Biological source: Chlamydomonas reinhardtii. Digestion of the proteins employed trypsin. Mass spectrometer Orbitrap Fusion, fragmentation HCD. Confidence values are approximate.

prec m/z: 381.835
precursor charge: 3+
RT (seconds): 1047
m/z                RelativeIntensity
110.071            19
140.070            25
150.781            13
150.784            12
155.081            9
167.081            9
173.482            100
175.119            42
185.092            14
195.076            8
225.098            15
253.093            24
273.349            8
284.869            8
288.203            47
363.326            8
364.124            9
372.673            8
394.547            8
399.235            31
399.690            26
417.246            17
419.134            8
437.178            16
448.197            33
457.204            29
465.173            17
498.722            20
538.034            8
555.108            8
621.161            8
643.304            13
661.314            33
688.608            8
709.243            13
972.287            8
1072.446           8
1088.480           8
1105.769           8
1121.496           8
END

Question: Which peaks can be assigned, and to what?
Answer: 175.119 = y1 +R; 288.203 = y2 +L; 417.246 = y3 +E; 661.314 = y5 +ED; 399.690 = y6++ +H; 457.204 = y7++ +D; 399.235 = y3-H2O; 643.304 = y5-H2O; 448.197 = y7-H2O++; 498.722 = y8-H2O++; 465.173 = b4-H2O; 709.243 = b6-H2O; 225.098 = internal DH-CO; 253.093 = internal DH; 110.071 = immonium H

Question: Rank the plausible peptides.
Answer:
* ETDHEDELR (99%)

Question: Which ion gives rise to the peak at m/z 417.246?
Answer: At m/z 417.246 the ion is y3, which denotes the last 3 residues (ELR), charge 1+.

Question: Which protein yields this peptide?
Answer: Calmodulin (P04352), residues 82 to 90.

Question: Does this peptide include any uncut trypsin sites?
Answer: There are none.